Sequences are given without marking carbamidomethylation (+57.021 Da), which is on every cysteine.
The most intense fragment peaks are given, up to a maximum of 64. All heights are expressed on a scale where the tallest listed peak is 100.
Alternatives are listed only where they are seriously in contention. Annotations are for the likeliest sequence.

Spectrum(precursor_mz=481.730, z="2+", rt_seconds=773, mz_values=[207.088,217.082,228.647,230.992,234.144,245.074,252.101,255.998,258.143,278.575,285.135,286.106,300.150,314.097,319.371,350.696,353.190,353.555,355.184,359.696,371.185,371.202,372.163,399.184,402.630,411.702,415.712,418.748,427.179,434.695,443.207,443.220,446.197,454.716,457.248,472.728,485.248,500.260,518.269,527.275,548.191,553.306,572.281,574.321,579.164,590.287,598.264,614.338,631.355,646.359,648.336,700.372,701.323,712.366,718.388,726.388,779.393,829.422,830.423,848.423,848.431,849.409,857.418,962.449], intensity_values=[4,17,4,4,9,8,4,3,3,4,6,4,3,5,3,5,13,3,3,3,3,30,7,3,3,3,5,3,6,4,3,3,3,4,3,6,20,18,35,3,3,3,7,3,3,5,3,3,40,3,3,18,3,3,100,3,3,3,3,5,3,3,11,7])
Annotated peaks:
234.144,y2 +SK
371.202,y3 +H
518.269,y4 +F
631.355,y5 +L
718.388,y6 +S
359.696,y6^2
245.074,b2 +DE
353.190,y3-H2O
500.260,y4-H2O
614.338,y5-NH3
700.372,y6-H2O
350.696,y6-H2O^2
829.422,y7-H2O
415.712,y7-NH3^2
314.097,b3-H2O
427.179,b4-H2O
217.082,a2
472.728,parent-H2O^2
962.449,parent
285.135,internal-FH
372.163,internal-FHS
485.248,internal-SLFH
Potential peptides:
- DESLFHSK	near certain, 99%
Formula: C42H63N11O15; Intensity explained: 71%; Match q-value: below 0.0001; Source protein: Epithelial cell adhesion molecule (EPCAM, Q3T0L5); Position in protein: 222-229; Observed mass: 961.445 Da

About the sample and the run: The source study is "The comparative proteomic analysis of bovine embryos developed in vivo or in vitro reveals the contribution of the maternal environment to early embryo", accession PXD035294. The sample material stems from Bos taurus. The study compares the proteome of bovine embryos developed in vivo (recovered from superovulated, inseminated donors) with embryos produced in vitro, to assess the maternal contribution to early development. Pools of 4 grade-1 embryos at five stages (4-6 cell, 8-12 cell, morula, compact morula, blastocyst) were analysed by label-free quantitative nanoLC-MS/MS, with 3-4 pools per origin and stage. Sample conditions: material: pool of 4 embryos; time: blastocyst. Protease used: trypsin. Data were collected on timsTOF.